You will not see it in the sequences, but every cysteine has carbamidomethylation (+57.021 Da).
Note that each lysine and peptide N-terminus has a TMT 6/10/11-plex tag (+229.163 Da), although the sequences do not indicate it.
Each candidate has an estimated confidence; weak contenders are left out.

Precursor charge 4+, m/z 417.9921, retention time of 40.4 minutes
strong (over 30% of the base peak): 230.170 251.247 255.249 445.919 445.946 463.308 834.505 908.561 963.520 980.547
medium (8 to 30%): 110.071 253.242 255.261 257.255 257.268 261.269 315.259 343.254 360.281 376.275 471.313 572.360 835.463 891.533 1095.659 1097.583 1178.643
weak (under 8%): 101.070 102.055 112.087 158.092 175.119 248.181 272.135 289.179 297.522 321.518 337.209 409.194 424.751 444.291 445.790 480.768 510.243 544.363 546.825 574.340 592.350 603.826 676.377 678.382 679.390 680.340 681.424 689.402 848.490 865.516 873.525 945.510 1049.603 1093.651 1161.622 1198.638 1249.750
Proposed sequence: LQTHRDPESK
Match probability: 99%
Other candidates: none
Mass error: +1.9 ppm
Explained intensity: 40%
Bonds covered: 9 of 9
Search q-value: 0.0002
Measured neutral mass: 1667.939 Da
Order taken from the database: none
Labelled peaks: 101.070 -> immonium Q, 102.055 -> immonium E, 110.071 -> immonium H, 112.087 -> immonium R-NH3, 230.170 -> cleaved tag, 289.179 -> b5 3+, 315.259 -> a1, 343.254 -> b1, 376.275 -> y1, 409.194 -> internal HRD, 424.751 -> b5-NH3 2+, 463.308 -> y2, 471.313 -> b2, 480.768 -> y6 2+, 510.243 -> internal THRD, 544.363 -> a3, 572.360 -> b3, 574.340 -> y3-H2O, 592.350 -> y3, 603.826 -> b8 2+, 689.402 -> y4, 848.490 -> b5-NH3, 865.516 -> b5, 963.520 -> b6-NH3, 980.547 -> b6, 1097.583 -> y7, 1198.638 -> y8

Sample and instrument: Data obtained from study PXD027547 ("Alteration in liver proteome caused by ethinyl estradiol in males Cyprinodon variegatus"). Sampled organism(s): Cyprinodon variegatus. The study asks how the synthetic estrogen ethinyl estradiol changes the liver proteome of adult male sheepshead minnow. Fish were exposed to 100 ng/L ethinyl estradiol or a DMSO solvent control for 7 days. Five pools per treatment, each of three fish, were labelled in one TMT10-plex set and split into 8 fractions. Sample conditions: run type: fraction series; material: liver; sex: male; TMT mix: 5 ethinyl estradiol 100 ng/L pools and 5 solvent control (DMSO) pools; time: 7 days exposure. The sample was digested using trypsin. Data acquired on LTQ Orbitrap Elite.